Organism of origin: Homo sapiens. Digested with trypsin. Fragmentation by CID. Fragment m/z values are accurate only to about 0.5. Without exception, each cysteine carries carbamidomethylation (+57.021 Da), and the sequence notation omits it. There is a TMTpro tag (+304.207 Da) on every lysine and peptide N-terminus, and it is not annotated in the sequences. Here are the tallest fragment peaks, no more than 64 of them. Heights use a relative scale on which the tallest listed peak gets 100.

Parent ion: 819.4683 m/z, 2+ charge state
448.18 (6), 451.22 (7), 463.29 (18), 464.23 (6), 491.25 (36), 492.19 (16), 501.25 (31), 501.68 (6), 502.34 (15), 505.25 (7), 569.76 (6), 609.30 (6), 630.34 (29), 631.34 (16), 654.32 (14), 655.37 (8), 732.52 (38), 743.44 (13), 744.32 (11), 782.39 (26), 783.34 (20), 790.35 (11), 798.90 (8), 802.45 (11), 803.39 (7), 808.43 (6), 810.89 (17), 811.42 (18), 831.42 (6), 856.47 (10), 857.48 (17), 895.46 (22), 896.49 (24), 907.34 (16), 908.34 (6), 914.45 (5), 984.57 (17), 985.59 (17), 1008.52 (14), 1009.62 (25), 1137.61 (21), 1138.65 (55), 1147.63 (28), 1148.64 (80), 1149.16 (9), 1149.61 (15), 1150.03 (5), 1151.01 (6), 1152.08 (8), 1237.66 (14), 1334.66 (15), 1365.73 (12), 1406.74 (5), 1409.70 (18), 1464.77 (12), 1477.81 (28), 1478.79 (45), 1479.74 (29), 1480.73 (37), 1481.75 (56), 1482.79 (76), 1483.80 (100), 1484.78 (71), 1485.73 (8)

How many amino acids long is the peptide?
10 amino acid residues.

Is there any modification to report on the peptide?
No, none.

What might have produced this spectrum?
- WYQLLEVQVR - 0.99

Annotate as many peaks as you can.
463.29 is a1+ | 491.25 is b1+ | 492.19 is b1+ isotope | 501.25 is y4+ | 630.34 is y5+ | 654.32 is b2+ | 655.37 is b2+ isotope | 743.44 is y6+ | 782.39 is b3+ | 856.47 is y7+ | 895.46 is b4+ | 984.57 is y8+ | 1008.52 is b5+ | 1137.61 is b6+ | 1147.63 is y9+

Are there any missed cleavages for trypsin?
Count: 0.

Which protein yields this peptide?
Antigen peptide transporter 1 (TAP1, Q03518), residues 348 to 357.

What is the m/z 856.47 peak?
Assignment for m/z 856.47: y7+, i.e. the last 7 residues (LLEVQVR), charge 1+.